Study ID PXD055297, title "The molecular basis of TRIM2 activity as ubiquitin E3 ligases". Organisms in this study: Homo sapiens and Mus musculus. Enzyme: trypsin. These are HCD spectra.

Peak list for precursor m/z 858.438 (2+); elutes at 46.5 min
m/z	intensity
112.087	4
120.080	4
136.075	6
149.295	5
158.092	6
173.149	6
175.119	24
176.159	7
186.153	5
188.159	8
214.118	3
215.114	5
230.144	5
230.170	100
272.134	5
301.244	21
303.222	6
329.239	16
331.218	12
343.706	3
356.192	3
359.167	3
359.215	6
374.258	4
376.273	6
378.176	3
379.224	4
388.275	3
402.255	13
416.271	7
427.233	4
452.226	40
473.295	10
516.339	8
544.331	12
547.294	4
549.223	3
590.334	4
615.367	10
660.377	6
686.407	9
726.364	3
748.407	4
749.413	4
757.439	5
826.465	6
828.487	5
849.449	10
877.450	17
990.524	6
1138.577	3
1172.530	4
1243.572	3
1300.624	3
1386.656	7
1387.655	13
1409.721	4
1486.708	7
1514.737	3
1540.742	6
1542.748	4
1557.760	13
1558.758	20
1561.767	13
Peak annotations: 175.119 [y1] | 1386.656 [y13] | 329.239 [b1] | 416.271 [b2] | 590.334 [b4] | 748.407 [b6] | 877.450 [b7] | 990.524 [b8] | 1540.742 [b13] | 158.092 [y1-17] | 272.134 [y2-17] | 359.167 [y3-17] | 301.244 [a1] | 388.275 [a2] | 849.449 [a7] | 112.087 [immonium R-17] | 120.080 [immonium F] | 230.170 [cleaved tag] | 749.413 [b6 iso1] | 1387.655 [y13 iso1]
Match: (tmt)-VSSSTGEIFTTSNR selected as M+1, probability 25%; or (tmt)-VSSSTGEIFTTSN(deam)R, probability 25%
The 1 Da shift has two readings: isotope or deamidation.